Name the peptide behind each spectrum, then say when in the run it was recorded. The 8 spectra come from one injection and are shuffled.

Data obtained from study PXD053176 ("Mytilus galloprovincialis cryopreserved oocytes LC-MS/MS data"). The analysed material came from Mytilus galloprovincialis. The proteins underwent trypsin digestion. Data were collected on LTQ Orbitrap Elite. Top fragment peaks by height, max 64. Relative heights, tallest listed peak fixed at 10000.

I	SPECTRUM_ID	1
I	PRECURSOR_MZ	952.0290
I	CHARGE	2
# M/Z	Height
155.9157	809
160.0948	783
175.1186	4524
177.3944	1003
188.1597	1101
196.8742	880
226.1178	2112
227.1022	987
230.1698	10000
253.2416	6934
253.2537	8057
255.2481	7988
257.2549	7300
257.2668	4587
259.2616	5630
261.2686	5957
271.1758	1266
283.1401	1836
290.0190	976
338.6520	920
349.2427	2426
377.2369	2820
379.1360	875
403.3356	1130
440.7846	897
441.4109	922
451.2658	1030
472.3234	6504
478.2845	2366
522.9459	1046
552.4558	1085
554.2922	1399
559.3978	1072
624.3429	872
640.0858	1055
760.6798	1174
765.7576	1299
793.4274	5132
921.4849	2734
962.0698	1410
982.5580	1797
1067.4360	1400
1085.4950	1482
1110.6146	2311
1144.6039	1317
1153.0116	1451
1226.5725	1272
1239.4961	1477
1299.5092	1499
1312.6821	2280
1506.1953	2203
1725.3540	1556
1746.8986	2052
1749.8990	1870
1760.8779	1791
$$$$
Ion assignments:
* 175.1186 = y1
* 472.3234 = y4
* 982.5580 = y9
* 1110.6146 = y10
* 1312.6821 = y12
* 377.2369 = b1
* 478.2845 = b2
* 793.4274 = b5
* 921.4849 = b6
* 271.1758 = y2-NH3
* 349.2427 = a1
* 283.1401 = internal-PQG
* 230.1698 = cleaved tag
Proposed sequence: (tmt)-FTISDQPQGIDALLR [confident, 99%]
RT (min): 160.0

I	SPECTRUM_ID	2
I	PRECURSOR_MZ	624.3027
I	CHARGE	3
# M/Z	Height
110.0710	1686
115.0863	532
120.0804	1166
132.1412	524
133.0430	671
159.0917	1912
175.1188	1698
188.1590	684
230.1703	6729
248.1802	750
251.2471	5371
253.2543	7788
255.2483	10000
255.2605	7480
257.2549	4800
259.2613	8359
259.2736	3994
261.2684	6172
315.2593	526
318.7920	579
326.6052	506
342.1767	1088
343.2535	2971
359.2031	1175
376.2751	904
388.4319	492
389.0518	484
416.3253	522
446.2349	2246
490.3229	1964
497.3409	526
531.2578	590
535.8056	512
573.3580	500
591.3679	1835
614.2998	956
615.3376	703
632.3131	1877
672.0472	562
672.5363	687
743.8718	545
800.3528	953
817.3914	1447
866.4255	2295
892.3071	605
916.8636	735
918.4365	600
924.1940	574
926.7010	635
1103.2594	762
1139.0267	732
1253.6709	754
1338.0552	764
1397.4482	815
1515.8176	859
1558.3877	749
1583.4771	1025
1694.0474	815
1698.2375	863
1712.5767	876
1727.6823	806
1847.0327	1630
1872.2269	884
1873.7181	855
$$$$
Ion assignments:
* 175.1188 = y1
* 359.2031 = y3
* 446.2349 = y4
* 632.3131 = y5
* 817.3914 = y7
* 918.4365 = y8
* 343.2535 = b1
* 490.3229 = b2
* 591.3679 = b3
* 866.4255 = b5
* 342.1767 = y3-NH3
* 614.2998 = y5-H2O
* 573.3580 = b3-H2O
* 315.2593 = a1
* 120.0804 = immonium F
* 133.0430 = immonium C(cam)
* 159.0917 = immonium W
* 230.1703 = cleaved tag
Proposed sequence: (tmt)-LFTC(cam)DSTGQWSPSR [confident, 99%]
RT (min): 123.3

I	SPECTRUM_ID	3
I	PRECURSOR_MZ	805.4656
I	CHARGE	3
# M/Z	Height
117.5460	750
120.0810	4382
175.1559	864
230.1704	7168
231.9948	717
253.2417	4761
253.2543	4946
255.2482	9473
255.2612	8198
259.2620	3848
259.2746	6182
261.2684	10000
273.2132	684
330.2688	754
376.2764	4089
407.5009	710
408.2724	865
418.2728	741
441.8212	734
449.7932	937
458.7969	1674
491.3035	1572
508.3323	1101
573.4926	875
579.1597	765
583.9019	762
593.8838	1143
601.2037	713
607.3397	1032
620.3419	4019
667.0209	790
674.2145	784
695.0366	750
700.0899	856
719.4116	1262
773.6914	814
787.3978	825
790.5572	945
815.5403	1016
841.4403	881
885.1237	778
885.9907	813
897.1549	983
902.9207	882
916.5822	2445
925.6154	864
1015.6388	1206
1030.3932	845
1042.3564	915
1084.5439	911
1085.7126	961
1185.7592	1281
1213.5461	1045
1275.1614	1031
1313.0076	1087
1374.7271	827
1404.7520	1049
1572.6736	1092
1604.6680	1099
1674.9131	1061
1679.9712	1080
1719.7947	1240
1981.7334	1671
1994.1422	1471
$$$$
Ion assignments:
* 376.2764 = y1
* 491.3035 = y2
* 620.3419 = y3
* 719.4116 = y4
* 815.5403 = b3
* 408.2724 = b3 2+
* 916.5822 = b4
* 458.7969 = b4 2+
* 1015.6388 = b5
* 508.3323 = b5 2+
* 1185.7592 = b7
* 449.7932 = b4-H2O 2+
* 120.0810 = immonium F
* 230.1704 = cleaved tag
Proposed sequence: (tmt)-DK(tmt)LTVIGFFESVEDK(tmt) [confident, 99%]
RT (min): 176.3

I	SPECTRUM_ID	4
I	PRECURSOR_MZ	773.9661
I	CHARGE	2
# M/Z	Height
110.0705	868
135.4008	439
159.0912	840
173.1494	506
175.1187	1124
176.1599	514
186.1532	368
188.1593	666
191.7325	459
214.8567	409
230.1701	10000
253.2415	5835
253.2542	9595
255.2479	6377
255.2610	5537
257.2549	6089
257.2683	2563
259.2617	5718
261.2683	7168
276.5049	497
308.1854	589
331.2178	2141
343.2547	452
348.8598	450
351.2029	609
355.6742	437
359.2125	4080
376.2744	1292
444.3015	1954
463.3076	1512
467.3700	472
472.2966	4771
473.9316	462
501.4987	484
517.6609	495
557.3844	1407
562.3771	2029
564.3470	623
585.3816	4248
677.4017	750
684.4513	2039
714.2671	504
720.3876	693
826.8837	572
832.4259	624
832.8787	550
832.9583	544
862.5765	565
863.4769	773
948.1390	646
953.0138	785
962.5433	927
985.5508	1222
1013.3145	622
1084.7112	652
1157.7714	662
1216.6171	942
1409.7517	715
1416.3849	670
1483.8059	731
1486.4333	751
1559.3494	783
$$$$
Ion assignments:
* 376.2744 = y1
* 463.3076 = y2
* 562.3771 = y3
* 677.4017 = y4
* 863.4769 = y5
* 962.5433 = y6
* 359.2125 = b1
* 472.2966 = b2
* 585.3816 = b3
* 684.4513 = b4
* 985.5508 = b6
* 331.2178 = a1
* 444.3015 = a2
* 557.3844 = a3
* 159.0912 = immonium W
* 230.1701 = cleaved tag
Proposed sequence: (tmt)-ELIVWDVSK(tmt) [confident, 99%]
RT (min): 148.0

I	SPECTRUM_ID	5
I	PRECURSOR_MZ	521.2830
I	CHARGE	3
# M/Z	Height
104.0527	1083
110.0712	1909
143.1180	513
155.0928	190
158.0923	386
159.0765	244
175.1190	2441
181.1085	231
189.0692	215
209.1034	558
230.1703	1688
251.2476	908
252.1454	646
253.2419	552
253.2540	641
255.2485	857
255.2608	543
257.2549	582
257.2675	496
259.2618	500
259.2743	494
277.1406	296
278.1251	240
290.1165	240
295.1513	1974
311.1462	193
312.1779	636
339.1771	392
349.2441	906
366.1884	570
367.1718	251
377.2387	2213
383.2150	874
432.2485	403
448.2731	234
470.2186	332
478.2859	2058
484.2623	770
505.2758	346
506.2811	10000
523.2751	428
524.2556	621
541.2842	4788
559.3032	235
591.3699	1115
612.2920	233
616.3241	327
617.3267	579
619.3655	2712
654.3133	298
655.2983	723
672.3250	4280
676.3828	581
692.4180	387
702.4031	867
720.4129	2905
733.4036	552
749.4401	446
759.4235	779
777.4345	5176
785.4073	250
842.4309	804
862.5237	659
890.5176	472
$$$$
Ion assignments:
* 175.1190 = y1
* 312.1779 = y2
* 383.2150 = y3
* 484.2623 = y4
* 541.2842 = y5
* 672.3250 = y6
* 785.4073 = y7
* 842.4309 = y8
* 377.2387 = b1
* 506.2811 = b2
* 619.3655 = b3
* 720.4129 = b4
* 777.4345 = b5
* 890.5176 = b6
* 158.0923 = y1-NH3
* 295.1513 = y2-NH3
* 366.1884 = y3-NH3
* 523.2751 = y5-H2O
* 524.2556 = y5-NH3
* 654.3133 = y6-H2O
* 655.2983 = y6-NH3
* 702.4031 = b4-H2O
* 759.4235 = b5-H2O
* 349.2441 = a1
* 478.2859 = a2
* 591.3699 = a3
* 692.4180 = a4
* 749.4401 = a5
* 862.5237 = a6
* 159.0765 = internal-TG
* 181.1085 = internal-AH-CO
* 189.0692 = internal-MG
* 209.1034 = internal-AH
* 290.1165 = internal-MGT
* 367.1718 = internal-GTAH
* 104.0527 = immonium M
* 110.0712 = immonium H
* 230.1703 = cleaved tag
Proposed sequence: (tmt)-FEITGIMGTAHR [confident, 99%]
RT (min): 118.1

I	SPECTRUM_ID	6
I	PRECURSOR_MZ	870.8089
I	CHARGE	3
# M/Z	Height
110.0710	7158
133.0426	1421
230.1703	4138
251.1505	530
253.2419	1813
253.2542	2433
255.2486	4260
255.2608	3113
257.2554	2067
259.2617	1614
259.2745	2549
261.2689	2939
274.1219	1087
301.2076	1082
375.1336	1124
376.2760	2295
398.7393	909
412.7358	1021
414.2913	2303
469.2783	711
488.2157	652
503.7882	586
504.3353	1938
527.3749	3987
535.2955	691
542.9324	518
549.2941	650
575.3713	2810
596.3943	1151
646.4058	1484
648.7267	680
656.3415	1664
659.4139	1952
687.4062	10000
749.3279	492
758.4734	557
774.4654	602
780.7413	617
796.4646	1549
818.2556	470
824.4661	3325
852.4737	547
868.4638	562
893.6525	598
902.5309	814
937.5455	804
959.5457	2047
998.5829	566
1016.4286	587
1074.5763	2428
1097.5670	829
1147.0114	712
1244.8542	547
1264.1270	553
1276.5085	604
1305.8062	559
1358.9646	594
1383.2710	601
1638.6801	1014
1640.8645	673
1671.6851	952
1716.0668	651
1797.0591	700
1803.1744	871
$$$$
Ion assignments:
* 376.2760 = y1
* 504.3353 = y2
* 575.3713 = y3
* 646.4058 = y4
* 774.4654 = y5
* 902.5309 = y6
* 959.5457 = y7
* 301.2076 = b1
* 414.2913 = b2
* 527.3749 = b3
* 687.4062 = b4
* 824.4661 = b5
* 412.7358 = b5 2+
* 937.5455 = b6
* 469.2783 = b6 2+
* 549.2941 = b7 2+
* 656.3415 = b9 2+
* 659.4139 = a4
* 796.4646 = a5
* 251.1505 = internal-HL
* 274.1219 = internal-LC(cam)
* 375.1336 = internal-C(cam)VD
* 488.2157 = internal-LC(cam)VD
* 110.0710 = immonium H
* 133.0426 = immonium C(cam)
* 230.1703 = cleaved tag
Proposed sequence: (tmt)-ALLC(cam)HLC(cam)VDLLNGQQAAQK(tmt) [fairly confident, 90%]
RT (min): 146.1

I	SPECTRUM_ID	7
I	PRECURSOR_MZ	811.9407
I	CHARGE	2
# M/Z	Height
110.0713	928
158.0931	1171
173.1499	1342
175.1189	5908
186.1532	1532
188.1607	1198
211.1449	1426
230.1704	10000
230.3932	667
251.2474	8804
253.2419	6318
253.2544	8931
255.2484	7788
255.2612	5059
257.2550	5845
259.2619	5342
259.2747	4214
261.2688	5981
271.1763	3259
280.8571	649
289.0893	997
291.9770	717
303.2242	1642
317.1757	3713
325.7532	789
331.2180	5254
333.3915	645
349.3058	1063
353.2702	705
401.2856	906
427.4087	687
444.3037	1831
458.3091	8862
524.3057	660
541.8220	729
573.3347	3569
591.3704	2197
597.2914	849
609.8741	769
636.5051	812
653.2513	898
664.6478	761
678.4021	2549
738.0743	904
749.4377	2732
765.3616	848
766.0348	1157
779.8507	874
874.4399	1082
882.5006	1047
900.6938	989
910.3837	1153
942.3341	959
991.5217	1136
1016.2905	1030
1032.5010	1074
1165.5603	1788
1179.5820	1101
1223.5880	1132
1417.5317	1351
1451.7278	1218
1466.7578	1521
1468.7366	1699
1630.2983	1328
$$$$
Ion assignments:
* 175.1189 = y1
* 401.2856 = y3
* 458.3091 = y4
* 573.3347 = y5
* 874.4399 = y7
* 1032.5010 = y9
* 1179.5820 = y10
* 331.2180 = b1
* 444.3037 = b2
* 591.3704 = b3
* 678.4021 = b4
* 749.4377 = b5
* 1165.5603 = b8
* 158.0931 = y1-NH3
* 271.1763 = y2-NH3
* 303.2242 = a1
* 230.1704 = cleaved tag
Proposed sequence: (tmt)-TIFSAWDDGIIR [confident, 99%]
RT (min): 165.3

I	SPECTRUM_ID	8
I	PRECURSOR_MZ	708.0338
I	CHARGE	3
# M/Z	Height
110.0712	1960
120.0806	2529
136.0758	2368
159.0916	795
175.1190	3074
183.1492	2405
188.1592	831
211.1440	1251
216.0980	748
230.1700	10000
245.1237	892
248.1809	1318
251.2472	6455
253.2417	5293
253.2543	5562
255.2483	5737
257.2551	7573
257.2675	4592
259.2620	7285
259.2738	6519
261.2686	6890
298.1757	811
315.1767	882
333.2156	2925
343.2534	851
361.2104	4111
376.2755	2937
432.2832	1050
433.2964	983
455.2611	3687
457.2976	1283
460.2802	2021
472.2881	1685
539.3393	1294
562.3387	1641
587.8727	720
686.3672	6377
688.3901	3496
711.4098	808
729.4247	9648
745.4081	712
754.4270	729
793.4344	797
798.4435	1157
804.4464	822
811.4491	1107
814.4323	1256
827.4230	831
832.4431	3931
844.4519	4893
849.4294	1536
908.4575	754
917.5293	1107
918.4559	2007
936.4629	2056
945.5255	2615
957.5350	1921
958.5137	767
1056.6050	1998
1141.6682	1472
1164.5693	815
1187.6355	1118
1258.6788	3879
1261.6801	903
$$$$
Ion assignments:
* 376.2755 = y1
* 539.3393 = y2
* 754.4270 = y4
* 811.4491 = y5
* 958.5137 = y6
* 343.2534 = b1
* 457.2976 = b2
* 686.3672 = b4
* 849.4294 = b5
* 936.4629 = b6
* 1164.5693 = b8
* 793.4344 = y5-H2O
* 918.4559 = b6-H2O
* 120.0806 = immonium F
* 136.0758 = immonium Y
* 230.1700 = cleaved tag
Proposed sequence: (tmt)-LNNDYSVEFGSQYK(tmt) [confident, 99%]
RT (min): 125.8